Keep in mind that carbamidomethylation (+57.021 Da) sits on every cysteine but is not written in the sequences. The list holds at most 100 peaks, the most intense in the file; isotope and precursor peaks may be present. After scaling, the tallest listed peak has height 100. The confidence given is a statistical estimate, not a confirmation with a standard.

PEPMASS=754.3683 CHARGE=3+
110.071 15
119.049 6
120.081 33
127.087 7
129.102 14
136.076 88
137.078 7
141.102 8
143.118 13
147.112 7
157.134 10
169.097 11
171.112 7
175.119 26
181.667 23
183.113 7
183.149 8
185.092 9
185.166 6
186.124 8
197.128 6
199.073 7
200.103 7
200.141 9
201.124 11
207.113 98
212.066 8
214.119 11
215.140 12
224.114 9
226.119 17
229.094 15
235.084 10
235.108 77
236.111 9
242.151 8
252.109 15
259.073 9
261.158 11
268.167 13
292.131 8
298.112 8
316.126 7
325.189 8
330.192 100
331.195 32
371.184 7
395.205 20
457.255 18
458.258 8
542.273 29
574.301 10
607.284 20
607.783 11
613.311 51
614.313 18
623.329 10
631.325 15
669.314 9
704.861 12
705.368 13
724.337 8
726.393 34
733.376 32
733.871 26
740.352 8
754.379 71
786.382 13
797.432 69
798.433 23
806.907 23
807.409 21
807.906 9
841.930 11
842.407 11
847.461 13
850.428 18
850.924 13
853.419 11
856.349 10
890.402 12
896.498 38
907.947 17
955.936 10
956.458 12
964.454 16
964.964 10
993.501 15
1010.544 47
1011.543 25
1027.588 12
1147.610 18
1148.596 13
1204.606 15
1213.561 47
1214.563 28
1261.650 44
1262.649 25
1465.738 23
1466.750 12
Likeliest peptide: YAVNNSFGFGGHNVALAFGRY - 99%
Formula: C105H145N29O28
Theoretical neutral mass: 2260.0814 Da
Share of listed intensity explained: 60%
From protein: 3-oxoacyl-[acyl-carrier-protein] synthase 1 (kasA, P9WQD9)
Organism: Mycobacterium tuberculosis
Measured neutral mass: 2260.083 Da
Order not shown by the fragments: Y1-A2, G19-Y21
Peak assignments:
| m/z | ion |
|---|---|
| 110.071 | immonium H |
| 120.081 | immonium F |
| 136.076 | immonium Y |
| 137.078 | immonium Y M+1 |
| 143.118 | internal AV-CO |
| 171.112 | internal AV |
| 186.124 | internal VN-CO |
| 207.113 | a2 |
| 214.119 | internal VN |
| 224.114 | internal HN-CO |
| 229.094 | internal NN |
| 235.108 | b2 |
| 236.111 | b2 M+1 |
| 252.109 | internal HN |
| 292.131 | internal SFG |
| 316.126 | internal NNS |
| 395.205 | y3 |
| 542.273 | y4 |
| 574.301 | y10++ |
| 613.311 | y5 |
| 614.313 | y5 M+1 |
| 631.325 | y12++ |
| 704.861 | y13++ |
| 705.368 | y13++ M+1 |
| 724.337 | b14-NH3++ |
| 726.393 | y6 |
| 733.376 | y14++ |
| 733.871 | y14++ M+1 |
| 797.432 | y7 |
| 798.433 | y7 M+1 |
| 806.907 | y15++ |
| 807.409 | y15++ M+1 |
| 807.906 | y15++ M+2 |
| 850.428 | y16++ |
| 850.924 | y16++ M+1 |
| 896.498 | y8 |
| 955.936 | y18-NH3++ |
| 964.454 | y18++ |
| 964.964 | y18++ M+1 |
| 993.501 | y9-NH3 |
| 1010.544 | y9 |
| 1011.543 | y9 M+1 |
| 1147.610 | y10 |
| 1204.606 | y11 |
| 1261.650 | y12 |
| 1262.649 | y12 M+1 |
| 1465.738 | y14 |
| 1466.750 | y14 M+1 |

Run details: The sample analysed here came from Mycobacterium tuberculosis H37Rv. Digestion protease: trypsin. The mass spectrometer was Orbitrap Eclipse.